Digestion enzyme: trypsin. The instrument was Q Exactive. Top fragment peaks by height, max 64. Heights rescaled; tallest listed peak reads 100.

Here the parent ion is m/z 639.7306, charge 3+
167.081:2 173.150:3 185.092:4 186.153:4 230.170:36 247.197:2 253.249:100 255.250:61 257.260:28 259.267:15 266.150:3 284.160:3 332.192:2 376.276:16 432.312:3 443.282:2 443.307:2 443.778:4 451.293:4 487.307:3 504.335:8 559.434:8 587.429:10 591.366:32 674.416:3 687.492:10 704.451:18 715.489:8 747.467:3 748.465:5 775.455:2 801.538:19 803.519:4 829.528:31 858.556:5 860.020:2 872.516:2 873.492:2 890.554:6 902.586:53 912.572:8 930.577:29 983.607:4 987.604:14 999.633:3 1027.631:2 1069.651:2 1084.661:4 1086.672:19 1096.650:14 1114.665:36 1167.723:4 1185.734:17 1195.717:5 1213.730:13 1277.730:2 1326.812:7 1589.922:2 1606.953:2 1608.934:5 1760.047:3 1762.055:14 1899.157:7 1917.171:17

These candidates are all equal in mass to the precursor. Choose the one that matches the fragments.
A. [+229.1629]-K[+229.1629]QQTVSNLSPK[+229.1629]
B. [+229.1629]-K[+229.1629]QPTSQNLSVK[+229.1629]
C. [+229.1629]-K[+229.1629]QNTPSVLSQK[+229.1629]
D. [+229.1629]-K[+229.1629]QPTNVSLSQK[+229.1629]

C; [+229.1629]-K[+229.1629]QNTPSVLSQK[+229.1629]. Matched b and y ions per candidate: 3 for A, 3 for B, 15 for C and 10 for D.

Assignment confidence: high
Peak assignments: cleaved tag (230.17); internal PSV-H2O (266.15); internal PSV (284.16); y1 (376.28); y2-NH3 (487.31); y2 (504.34); a1 (559.43); b1 (587.43); y3 (591.37); a2 (687.49); y4 (704.45); b2 (715.49); a3 (801.54); y5 (803.52); b3 (829.53); y6 (890.55); a4 (902.59); b4-H2O (912.57); b4 (930.58); y7 (987.60); a5 (999.63); b5 (1027.63); a6 (1086.67); b6-H2O (1096.65); b6 (1114.67); a7 (1185.73); b7-H2O (1195.72); b7 (1213.73); b8 (1326.81); precursor (1917.17)